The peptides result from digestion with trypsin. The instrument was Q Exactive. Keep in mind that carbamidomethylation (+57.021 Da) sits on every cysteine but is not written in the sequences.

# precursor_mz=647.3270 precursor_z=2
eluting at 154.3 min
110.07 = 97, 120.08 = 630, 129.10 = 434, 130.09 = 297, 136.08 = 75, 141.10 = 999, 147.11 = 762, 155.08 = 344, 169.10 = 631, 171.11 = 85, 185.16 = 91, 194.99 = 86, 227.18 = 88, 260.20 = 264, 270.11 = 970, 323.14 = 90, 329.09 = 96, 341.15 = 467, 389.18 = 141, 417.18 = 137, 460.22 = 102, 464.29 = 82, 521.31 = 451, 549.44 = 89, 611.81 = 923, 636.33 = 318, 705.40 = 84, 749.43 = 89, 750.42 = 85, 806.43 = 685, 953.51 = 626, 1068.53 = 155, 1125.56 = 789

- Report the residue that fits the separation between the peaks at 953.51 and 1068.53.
  It works out to 115.02, which fits aspartate (D) (residue mass 115.03).

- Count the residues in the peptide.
  13 residues in total.

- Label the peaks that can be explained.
  120.08,imm(F)
129.10,y1-H2O
130.09,y1-NH3
141.10,a2
147.11,y1
155.08,PG internal
169.10,b2
171.11,GL internal
260.20,y2
270.11,PGD internal
323.14,b4-H2O
341.15,b4
417.18,PGDF internal
464.29,y4
521.31,y5
611.81,y12++
636.33,y6
749.43,y7
806.43,y8
953.51,y9
1068.53,y10
1125.56,y11

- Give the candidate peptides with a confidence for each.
  APGDFGLDGGFLK (secure)

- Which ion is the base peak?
  The ion a2 gives the peak at m/z 141.10; it corresponds to the first 2 residues (AP), charge 1+, minus CO.

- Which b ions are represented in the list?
  b2 and b4.